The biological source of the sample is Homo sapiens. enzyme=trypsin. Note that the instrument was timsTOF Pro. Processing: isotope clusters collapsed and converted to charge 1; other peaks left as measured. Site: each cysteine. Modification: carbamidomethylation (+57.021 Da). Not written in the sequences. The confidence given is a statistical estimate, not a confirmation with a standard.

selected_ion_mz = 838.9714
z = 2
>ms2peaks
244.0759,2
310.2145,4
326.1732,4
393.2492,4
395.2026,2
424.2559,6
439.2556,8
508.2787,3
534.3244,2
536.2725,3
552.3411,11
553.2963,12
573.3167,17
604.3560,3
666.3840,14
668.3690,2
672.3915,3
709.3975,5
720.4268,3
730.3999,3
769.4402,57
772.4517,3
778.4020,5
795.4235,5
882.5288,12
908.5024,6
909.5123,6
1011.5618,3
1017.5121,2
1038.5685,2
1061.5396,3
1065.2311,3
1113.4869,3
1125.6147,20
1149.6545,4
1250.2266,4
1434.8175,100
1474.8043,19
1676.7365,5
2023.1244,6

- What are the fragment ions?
  310.2145,IPV internal
424.2559,PVLN internal
439.2556,b4
534.3244,b5-H2O
552.3411,b5
553.2963,PVLNE internal
573.3167,y5
666.3840,b6
672.3915,y6
709.3975,y13-NH3 2+
769.4402,y7
778.4020,b7-NH3
795.4235,b7
882.5288,y8
908.5024,b8
909.5123,b8 M+1
1011.5618,y9
1125.6147,y10
1434.8175,y13

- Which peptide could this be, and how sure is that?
  EIPVLNELPVPMVAR
Posterior probability: 0.99